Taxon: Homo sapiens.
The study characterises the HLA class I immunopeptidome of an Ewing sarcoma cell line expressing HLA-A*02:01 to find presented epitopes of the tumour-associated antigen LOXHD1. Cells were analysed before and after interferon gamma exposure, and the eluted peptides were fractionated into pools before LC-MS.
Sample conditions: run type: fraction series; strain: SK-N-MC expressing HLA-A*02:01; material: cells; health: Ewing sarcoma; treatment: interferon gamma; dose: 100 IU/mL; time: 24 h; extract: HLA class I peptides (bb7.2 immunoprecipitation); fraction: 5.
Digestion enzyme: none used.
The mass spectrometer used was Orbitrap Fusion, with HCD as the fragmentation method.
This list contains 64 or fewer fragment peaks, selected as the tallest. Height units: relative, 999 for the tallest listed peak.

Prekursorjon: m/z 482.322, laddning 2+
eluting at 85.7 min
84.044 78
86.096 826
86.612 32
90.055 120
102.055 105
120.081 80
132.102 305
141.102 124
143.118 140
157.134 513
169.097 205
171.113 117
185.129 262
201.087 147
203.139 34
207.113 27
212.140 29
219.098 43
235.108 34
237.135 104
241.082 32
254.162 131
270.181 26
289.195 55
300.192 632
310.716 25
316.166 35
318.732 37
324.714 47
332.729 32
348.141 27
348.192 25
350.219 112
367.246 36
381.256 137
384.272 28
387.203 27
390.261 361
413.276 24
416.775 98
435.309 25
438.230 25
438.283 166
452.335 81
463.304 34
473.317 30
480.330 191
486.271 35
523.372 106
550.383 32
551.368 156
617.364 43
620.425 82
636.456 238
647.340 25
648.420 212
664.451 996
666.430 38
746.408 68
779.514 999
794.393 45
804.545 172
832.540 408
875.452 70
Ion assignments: 132.102 (y1), 203.139 (y2), 300.192 (y3), 413.276 (y4), 779.514 (y7), 390.261 (y7^2), 185.129 (b2), 438.283 (b4), 551.368 (b5), 664.451 (b6), 332.729 (b6^2), 381.256 (b7^2), 832.540 (b8), 416.775 (b8^2), 157.134 (a2), 523.372 (a5), 636.456 (a6), 804.545 (a8), 473.317 (p-H2O^2), 141.102 (int(PA-CO)), 169.097 (int(PA)), 254.162 (int(PR)), 367.246 (int(LPR)), 480.330 (int(LPRL)), 648.420 (int(PRLLPA)), 86.096 (immonium L/I)
Candidate: ALPRLLPAL
ID confidence: 99%
Mods: none
Monoisotopic mass: 962.6277 Da
Intensity explained: 78%
Bond coverage: 6 of 8
Precursor neutral mass: 962.629 Da
Likely interfering peptide: AVVSFLEEA (2+), giving 90.055 (y1), 171.113 (b2), 219.098 (y2), 270.181 (b3), 348.141 (y3), 617.364 (b6), 746.408 (b7), 794.393 (y7), 875.452 (b8)